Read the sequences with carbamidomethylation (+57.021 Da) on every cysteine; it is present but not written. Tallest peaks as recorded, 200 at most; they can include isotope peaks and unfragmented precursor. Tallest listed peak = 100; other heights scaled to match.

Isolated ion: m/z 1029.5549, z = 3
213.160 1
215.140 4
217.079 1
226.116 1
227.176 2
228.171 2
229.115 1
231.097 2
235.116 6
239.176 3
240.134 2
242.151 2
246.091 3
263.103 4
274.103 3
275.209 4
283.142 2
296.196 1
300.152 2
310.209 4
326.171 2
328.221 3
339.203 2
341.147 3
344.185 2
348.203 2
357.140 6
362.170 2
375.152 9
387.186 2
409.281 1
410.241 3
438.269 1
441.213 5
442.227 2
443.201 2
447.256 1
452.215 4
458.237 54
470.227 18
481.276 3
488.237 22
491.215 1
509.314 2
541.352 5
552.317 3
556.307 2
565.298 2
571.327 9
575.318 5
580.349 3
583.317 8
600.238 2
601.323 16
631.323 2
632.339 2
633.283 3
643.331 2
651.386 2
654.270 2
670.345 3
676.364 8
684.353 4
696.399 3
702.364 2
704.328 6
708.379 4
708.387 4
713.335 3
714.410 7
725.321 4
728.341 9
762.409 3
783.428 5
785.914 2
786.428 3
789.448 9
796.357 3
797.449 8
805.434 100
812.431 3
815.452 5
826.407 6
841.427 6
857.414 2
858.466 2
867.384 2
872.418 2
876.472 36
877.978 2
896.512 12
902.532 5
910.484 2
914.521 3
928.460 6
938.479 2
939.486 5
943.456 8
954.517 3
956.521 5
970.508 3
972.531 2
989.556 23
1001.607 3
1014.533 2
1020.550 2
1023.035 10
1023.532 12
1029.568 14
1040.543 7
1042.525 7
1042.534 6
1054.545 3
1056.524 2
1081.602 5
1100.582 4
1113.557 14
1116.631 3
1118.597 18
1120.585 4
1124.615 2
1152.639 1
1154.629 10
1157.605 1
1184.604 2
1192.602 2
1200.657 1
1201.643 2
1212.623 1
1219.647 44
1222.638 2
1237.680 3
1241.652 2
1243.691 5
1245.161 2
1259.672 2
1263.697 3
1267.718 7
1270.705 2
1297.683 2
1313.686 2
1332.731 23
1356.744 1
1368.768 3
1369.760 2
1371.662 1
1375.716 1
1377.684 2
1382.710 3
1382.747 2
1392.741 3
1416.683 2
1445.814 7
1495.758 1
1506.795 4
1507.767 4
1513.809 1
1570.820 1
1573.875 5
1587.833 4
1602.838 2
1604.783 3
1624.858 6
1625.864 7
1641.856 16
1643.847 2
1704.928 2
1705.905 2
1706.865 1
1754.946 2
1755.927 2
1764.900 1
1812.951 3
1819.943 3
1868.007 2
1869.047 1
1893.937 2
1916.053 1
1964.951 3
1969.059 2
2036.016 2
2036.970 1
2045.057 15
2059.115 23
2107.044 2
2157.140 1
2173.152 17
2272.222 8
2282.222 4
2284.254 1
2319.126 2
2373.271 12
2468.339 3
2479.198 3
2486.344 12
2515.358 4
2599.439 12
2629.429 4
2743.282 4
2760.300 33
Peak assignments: y4 (458.237), y5 +I (571.327), y6 +H (708.379), y7 +P (805.434), y8 +A (876.472), y9 +L (989.556), y10 +E (1118.597), y11 +T (1219.647), y12 +L (1332.731), y13 +L (1445.814), y15 +GA (1573.875), y16 +M (1704.928), y17 +D (1819.943), y17^2+ (910.484), y19 +PQ (2045.057), y19^2+ (1023.035), y20 +K (2173.152), y21 +V (2272.222), y22 +T (2373.271), y23 +L (2486.344), y24 +I (2599.439), b3 +SAD (274.103), b4 +T (375.152), b5 +L (488.237), b6 +I (601.323), b7 +L (714.410), b8 +T (815.452), b9 +V (914.521), b13 (1382.747), b14 +M (1513.809), b15 +G (1570.820), b15^2+ (785.914), b16 +A (1641.856), b17 +L (1754.946), b17^2+ (877.978), b19 +LT (1969.059), b22 +ELA (2282.222), b25 +PHI (2629.429), y4-NH3 (441.213), y8-H2O (858.466), y9-NH3 (972.531), y10-H2O (1100.582), y11-H2O (1201.643), y23-H2O (2468.339), b4-H2O (357.140), b5-H2O (470.227), b7-H2O (696.399), b8-H2O (797.449), b9-H2O (896.512), b16-H2O^2+ (812.431), int(TL) (215.140), int(LI) (227.176), int(VK) (228.171), int(TE) (231.097), int(GAL) (242.151), int(LTE-H2O) (326.171), int(TLI) (328.221), int(PQD) (341.147), int(LTE) (344.185), int(PHI) (348.203), int(PHIPAD) (631.323), y19^2+ M+1 (1023.532)
Candidate: SADTLILTVKPQDMGALLTELAPHIPADR
P(correct): 0.99
Alternative assignments: none in contention
Chemical formula: C136H228N36O43S; Calculated mass: 3085.6482 Da; Mass error: -1.7 ppm; Explained intensity: 56%; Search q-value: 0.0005; Protein match: Pyrroline-5-carboxylate reductase (proC1, A0ABY3Z0K5); Residues: 61-89; Residues the ladder does not order: S1-D3, P11-Q12, P26-R29

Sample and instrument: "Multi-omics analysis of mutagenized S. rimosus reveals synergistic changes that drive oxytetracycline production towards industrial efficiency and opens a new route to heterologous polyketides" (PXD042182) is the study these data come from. The sample was obtained from Streptomyces rimosus subsp. rimosus. Experimental condition: material: cells. The protein sample was treated with trypsin for digestion. The mass spectrometer used for acquisition was Q Exactive HF. The software merged each recognised isotope cluster into one peak at charge 1.